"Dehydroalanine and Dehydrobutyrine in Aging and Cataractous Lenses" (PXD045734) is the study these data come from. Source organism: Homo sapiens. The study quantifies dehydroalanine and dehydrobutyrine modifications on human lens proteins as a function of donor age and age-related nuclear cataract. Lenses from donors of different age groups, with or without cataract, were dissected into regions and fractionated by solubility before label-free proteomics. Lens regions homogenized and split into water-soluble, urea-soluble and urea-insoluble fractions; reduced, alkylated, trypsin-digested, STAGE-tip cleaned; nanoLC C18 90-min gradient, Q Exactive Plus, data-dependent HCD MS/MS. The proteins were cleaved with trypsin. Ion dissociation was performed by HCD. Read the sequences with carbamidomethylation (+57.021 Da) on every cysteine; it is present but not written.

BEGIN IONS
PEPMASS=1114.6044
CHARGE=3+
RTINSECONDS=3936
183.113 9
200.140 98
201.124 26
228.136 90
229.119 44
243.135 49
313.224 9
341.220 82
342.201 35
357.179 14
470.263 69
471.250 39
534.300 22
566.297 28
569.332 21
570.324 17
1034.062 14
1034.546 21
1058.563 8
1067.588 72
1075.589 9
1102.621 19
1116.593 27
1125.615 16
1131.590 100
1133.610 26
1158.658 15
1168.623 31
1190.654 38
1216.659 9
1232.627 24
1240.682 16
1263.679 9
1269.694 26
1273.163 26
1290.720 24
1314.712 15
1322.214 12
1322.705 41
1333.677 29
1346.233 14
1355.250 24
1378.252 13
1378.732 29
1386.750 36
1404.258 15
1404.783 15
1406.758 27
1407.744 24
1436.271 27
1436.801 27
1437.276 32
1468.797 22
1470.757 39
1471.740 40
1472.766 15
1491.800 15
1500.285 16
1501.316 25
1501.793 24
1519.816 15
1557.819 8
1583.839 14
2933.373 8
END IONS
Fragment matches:
1034.546,y10
1131.590,y11 +P
566.297,y11^2+
1232.627,y12 +T
1333.677,y13 +T
1470.757,y14 +H
1583.839,y15 +I
1034.062,y19^2+
1190.654,y22^2+ +ISI
1322.705,y24^2+ +TY
1386.750,y25^2+ +Q
1436.271,y26^2+ +V
228.136,b2 +NL
341.220,b3 +L
470.263,b4 +E
569.332,b5 +V
1067.588,y11-CH4SO
534.300,y11-CH4SO^2+
1269.694,y13-CH4SO
1125.615,y21-NH3^2+
1158.658,y22-CH4SO^2+
1263.679,y23-NH3^2+
1491.800,y27-H2O^2+
1273.163,b23-NH3^2+
1501.316,b28-H2O^2+
1501.793,b28-NH3^2+
200.140,a2
313.224,a3
183.113,int IS-H2O
201.124,int IS
229.119,int EV
243.135,int LE
357.179,int EVQ
Proposed peptide: NLLEVQTYISILQ[Deamidated]QIIHTTPPASIVTSGM[Oxidation]R with an M+1 precursor
Assignment confidence: 90%
Runners-up: nothing close
Bonds covered: 13 of 29 | From protein: Filensin (BFSP1, Q12934) | Location: 179-208 | Protein's organism: Homo sapiens | Neutral mass: 3340.791 Da (M+1 peak) | Order not shown by the fragments: N1-L2, T7-Y8, I9-I11, L12-I15, P21-R30